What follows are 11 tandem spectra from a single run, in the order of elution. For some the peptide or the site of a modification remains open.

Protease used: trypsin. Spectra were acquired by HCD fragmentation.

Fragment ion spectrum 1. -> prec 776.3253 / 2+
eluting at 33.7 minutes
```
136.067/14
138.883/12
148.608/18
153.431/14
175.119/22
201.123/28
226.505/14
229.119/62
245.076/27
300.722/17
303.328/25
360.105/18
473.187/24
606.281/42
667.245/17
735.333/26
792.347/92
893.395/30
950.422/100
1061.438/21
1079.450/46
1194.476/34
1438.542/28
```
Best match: LDEDEGTGESSEQR, 99%
Mods: none | Share of listed intensity explained: 82% | Backbone bonds with an ion: 10 of 13 | Residues whose order the peaks leave open: S10-Q13
What each peak is:
- 175.119: y1
- 201.123: a2
- 229.119: b2
- 245.076: DE internal
- 360.105: DED internal
- 473.187: b4
- 606.281: y5
- 735.333: y6
- 792.347: y7
- 893.395: y8
- 950.422: y9
- 1061.438: y10-H2O
- 1079.450: y10
- 1194.476: y11
- 1438.542: y13

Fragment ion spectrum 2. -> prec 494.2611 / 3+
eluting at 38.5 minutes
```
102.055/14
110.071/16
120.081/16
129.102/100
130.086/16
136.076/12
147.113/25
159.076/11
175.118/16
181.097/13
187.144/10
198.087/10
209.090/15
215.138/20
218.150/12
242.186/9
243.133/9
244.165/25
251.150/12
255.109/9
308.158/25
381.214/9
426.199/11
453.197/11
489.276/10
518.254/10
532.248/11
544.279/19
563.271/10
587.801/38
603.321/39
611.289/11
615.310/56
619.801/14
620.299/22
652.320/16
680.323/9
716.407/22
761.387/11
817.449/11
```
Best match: IKPPEEATPEQNK, 90%
Mods: none | Share of listed intensity explained: 41% | Backbone bonds with an ion: 4 of 12 | Residues whose order the peaks leave open: I1-K2, P3-T8, E10-N12
What each peak is:
- 102.055: imm. E
- 129.102: y1-H2O
- 130.086: y1-NH3
- 147.113: y1
- 242.186: b2
- 308.158: y5²⁺
- 453.197: PPEE internal
- 518.254: y4
- 611.289: y11-H2O²⁺
- 615.310: y5
- 620.299: y11²⁺

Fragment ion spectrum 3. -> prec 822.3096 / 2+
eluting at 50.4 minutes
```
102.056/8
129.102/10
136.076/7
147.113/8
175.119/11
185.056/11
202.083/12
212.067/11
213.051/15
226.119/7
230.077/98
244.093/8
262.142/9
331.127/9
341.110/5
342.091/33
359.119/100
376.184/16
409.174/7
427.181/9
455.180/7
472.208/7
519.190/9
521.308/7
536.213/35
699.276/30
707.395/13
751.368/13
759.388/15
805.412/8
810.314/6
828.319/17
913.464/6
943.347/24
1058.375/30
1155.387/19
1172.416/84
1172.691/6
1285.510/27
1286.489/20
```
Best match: DNEINDDEYC[+57.0215]NDK, 99%
Mods: carbamidomethylation on C10 | Share of listed intensity explained: 83% | Backbone bonds with an ion: 11 of 12 | Residues whose order the peaks leave open: D1-N2
What each peak is:
- 102.056: imm. E
- 129.102: y1-H2O
- 136.076: imm. Y
- 147.113: y1
- 202.083: a2
- 212.067: b2-H2O
- 213.051: b2-NH3
- 230.077: b2
- 244.093: NE internal
- 262.142: y2
- 331.127: a3
- 341.110: b3-H2O
- 342.091: b3-NH3
- 359.119: b3
- 376.184: y3
- 455.180: b4-NH3
- 472.208: b4
- 519.190: y4-NH3
- 536.213: y4
- 699.276: y5
- 810.314: y6-H2O
- 828.319: y6
- 943.347: y7
- 1058.375: y8
- 1155.387: y9-NH3
- 1172.416: y9
- 1285.510: y10

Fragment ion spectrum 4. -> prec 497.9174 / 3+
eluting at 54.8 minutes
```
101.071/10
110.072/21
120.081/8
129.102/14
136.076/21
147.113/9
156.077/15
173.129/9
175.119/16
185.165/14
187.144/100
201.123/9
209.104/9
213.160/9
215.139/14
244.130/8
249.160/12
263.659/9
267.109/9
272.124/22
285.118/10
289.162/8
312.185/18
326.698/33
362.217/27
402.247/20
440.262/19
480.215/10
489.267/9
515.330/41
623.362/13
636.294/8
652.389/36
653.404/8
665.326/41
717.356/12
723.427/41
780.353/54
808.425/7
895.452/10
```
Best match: GGAGNIFHDPHLTR, 60%
What each peak is:
- 110.072: imm. H
- 120.081: imm. F
- 175.119: y1
- 263.659: y4²⁺
- 312.185: y5²⁺
- 623.362: y5

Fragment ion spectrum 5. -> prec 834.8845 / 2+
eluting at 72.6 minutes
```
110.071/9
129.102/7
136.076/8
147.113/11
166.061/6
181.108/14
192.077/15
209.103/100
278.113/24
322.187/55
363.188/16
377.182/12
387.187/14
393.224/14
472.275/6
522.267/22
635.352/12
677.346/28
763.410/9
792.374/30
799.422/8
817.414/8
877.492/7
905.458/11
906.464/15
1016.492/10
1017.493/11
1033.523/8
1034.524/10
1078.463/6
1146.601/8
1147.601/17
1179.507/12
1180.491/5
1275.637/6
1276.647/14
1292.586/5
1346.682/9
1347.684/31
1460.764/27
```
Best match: YNVLTSEEDDNEIK, 90%
Mods: none | Share of listed intensity explained: 13% | Backbone bonds with an ion: 5 of 13 | Residues whose order the peaks leave open: Y1-N2, S6-I13
What each peak is:
- 129.102: y1-H2O
- 136.076: imm. Y
- 147.113: y1
- 278.113: b2
- 377.182: b3
- 1078.463: y9
- 1179.507: y10
- 1292.586: y11

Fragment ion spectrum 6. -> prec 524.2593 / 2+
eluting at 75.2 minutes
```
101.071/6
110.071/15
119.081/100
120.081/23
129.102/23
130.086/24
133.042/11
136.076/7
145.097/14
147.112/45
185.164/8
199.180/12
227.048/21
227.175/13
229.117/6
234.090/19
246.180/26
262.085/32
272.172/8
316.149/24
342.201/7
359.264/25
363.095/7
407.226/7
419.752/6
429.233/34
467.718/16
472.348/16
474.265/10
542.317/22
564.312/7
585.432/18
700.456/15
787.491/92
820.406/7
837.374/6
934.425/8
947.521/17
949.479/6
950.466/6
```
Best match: IPEDWPYK, 90%
Mods: none | Share of listed intensity explained: 18% | Backbone bonds with an ion: 4 of 7 | Residues whose order the peaks leave open: E3-W5, P6-Y7
What each peak is:
- 129.102: y1-H2O
- 130.086: y1-NH3
- 136.076: imm. Y
- 147.112: y1
- 407.226: y3
- 467.718: y7²⁺
- 837.374: y6
- 934.425: y7

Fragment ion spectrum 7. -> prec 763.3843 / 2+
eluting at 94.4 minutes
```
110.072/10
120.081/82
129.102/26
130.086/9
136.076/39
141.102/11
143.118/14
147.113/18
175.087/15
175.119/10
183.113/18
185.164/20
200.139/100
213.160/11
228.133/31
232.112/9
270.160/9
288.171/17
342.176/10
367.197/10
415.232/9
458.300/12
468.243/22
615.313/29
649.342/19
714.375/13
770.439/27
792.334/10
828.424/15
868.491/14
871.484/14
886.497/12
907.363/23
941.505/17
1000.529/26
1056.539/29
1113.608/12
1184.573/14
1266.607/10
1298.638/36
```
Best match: NINQDLNVFTGYK, 99%
Mods: none | Share of listed intensity explained: 58% | Backbone bonds with an ion: 10 of 12 | Residues whose order the peaks leave open: N1-I2, G11-Y12
What each peak is:
- 120.081: imm. F
- 129.102: y1-H2O
- 130.086: y1-NH3
- 136.076: imm. Y
- 147.113: y1
- 200.139: a2
- 228.133: b2
- 342.176: b3
- 367.197: y3
- 468.243: y4
- 615.313: y5
- 714.375: y6
- 828.424: y7
- 941.505: y8
- 1056.539: y9
- 1298.638: y11

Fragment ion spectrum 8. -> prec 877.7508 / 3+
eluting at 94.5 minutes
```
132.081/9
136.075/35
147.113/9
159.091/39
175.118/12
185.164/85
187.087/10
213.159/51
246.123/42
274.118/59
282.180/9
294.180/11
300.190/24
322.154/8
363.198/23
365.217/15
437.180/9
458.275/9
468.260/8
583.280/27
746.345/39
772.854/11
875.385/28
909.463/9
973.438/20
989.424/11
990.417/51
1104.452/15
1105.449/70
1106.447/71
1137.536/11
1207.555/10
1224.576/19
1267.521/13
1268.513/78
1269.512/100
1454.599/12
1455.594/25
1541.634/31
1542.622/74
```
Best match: SPLTEQSTEYASISNNSDQTIAFK, 90%
Mods: none | Share of listed intensity explained: 12% | Backbone bonds with an ion: 8 of 23 | Residues whose order the peaks leave open: S1-E9, Y10-A11, S12-I13, S17-I21
What each peak is:
- 136.075: imm. Y
- 147.113: y1
- 294.180: y2
- 365.217: y3
- 909.463: y8
- 973.438: b9
- 1137.536: y10
- 1207.555: b11
- 1224.576: y11

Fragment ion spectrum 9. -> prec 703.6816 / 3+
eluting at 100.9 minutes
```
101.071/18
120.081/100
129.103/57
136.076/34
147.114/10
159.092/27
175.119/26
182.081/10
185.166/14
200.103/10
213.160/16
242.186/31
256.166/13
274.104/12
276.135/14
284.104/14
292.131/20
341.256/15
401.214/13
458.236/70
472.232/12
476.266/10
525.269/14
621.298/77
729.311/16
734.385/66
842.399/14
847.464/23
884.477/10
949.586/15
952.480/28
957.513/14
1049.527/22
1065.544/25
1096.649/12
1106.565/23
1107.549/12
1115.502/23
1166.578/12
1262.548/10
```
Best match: NPQSSSQLTGDFIIYGPER, 99%
Mods: none | Share of listed intensity explained: 53% | Backbone bonds with an ion: 10 of 18 | Residues whose order the peaks leave open: N1-Q7, G10-D11, P17-E18
What each peak is:
- 101.071: imm. Q
- 120.081: imm. F
- 136.076: imm. Y
- 175.119: y1
- 274.104: TGD internal
- 401.214: y3
- 458.236: y4
- 621.298: y5
- 729.311: b7
- 734.385: y6
- 842.399: b8
- 847.464: y7
- 1115.502: b11
- 1166.578: y10
- 1262.548: b12

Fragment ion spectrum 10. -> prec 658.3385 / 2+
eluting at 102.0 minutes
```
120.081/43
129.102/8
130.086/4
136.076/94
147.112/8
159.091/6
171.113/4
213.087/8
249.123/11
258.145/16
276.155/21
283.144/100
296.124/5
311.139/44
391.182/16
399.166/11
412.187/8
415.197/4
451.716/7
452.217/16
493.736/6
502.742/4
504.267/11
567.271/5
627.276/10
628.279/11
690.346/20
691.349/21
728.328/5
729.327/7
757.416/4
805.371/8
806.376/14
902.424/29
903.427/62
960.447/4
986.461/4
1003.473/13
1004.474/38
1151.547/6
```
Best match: DVC[+57.0215]ALASLDPVR, 60%; or PSKELIQEDEK, 5%
What each peak is, assuming the first:
- 757.416: y7

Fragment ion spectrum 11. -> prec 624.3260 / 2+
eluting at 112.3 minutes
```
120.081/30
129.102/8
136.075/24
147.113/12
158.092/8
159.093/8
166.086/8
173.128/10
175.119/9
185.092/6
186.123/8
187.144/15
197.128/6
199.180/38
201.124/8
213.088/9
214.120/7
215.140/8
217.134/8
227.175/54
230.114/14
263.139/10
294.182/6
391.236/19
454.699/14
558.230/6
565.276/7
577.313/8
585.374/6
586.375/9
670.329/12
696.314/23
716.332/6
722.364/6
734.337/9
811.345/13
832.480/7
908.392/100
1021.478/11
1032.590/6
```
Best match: LLIPDMFENR, 99%
Mods: none | Share of listed intensity explained: 56% | Backbone bonds with an ion: 6 of 9 | Residues whose order the peaks leave open: F7-N9
What each peak is:
- 120.081: imm. F
- 158.092: y1-NH3
- 175.119: y1
- 185.092: PD-CO internal
- 199.180: a2
- 213.088: PD internal
- 227.175: b2
- 454.699: y7²⁺
- 565.276: y4
- 696.314: y5
- 811.345: y6
- 908.392: y7
- 1021.478: y8